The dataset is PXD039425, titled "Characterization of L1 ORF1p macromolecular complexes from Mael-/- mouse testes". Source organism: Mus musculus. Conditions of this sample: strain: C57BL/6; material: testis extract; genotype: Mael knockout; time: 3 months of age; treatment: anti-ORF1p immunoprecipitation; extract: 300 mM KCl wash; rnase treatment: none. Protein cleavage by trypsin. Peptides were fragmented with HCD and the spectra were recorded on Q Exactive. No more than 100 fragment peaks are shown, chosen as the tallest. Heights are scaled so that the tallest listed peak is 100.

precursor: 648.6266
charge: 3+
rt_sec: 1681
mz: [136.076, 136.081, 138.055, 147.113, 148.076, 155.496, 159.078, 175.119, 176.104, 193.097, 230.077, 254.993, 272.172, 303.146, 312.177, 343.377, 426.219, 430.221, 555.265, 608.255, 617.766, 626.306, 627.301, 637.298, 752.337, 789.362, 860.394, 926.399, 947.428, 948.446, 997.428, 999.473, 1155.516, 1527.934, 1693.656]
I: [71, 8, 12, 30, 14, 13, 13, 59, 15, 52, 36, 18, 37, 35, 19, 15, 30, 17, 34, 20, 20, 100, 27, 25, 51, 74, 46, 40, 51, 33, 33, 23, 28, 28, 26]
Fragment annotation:
| m/z | ion |
|---|---|
| 175.119 | y1 +R |
| 312.177 | y2 +H |
| 426.219 | y3 +N |
| 555.265 | y4 +E |
| 626.306 | y5 +A |
| 789.362 | y6 +Y |
| 860.394 | y7 +A |
| 947.428 | y8 +S |
| 637.298 | b4 |
| 752.337 | b5 +D |
| 926.399 | b7 +SS |
| 997.428 | b8 +A |
| 1155.516 | b10 +SA |
| 193.097 | a1 |
| 159.078 | int SA |
| 136.076 | immonium Y |
Best match: [Carbamidomethyl]-YRPYDSSASAYAENHR [55%]; YRPYD[Carbamidomethyl]SSASAYAENHR [5%]